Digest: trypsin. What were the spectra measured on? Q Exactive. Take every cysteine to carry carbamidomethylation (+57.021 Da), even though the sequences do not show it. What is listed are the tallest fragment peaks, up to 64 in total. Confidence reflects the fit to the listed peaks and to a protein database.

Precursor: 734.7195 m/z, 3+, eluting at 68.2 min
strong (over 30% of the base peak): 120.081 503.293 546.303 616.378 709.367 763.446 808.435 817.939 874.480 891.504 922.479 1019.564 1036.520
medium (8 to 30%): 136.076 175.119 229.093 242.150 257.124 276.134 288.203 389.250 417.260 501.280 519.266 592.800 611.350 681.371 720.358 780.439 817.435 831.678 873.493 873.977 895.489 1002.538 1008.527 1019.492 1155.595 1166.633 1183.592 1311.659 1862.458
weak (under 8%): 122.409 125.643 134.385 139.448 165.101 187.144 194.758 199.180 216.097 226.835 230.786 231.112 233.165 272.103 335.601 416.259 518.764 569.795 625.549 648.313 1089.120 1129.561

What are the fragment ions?
120.081,Imm-F
136.076,Imm-Y
175.119,y1
216.097,int NT
229.093,int NN
257.124,int QQ
276.134,int FQ
288.203,y2
389.250,y3
417.260,b3
501.280,y8-18^2
503.293,y4
518.764,b8^2
546.303,b4
616.378,y5
681.371,a5
709.367,b5
720.358,b11^2
763.446,y6
780.439,a6
808.435,b6
873.493,y7-18
874.480,y7-17
891.504,y7
922.479,b7
1002.538,y8-17
1008.527,a8
1019.492,b8-17
1019.564,y8
1036.520,b8
1155.595,a9
1166.633,y9
1183.592,b9
1311.659,b10

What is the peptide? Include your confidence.
RLFEYVNNFQQFLNTIR, 99%

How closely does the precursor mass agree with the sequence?
Against the calculated m/z of 734.7200, the error is -0.7 ppm.

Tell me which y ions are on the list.
y1, y2, y3, y4, y5, y6, y7, y8 and y9.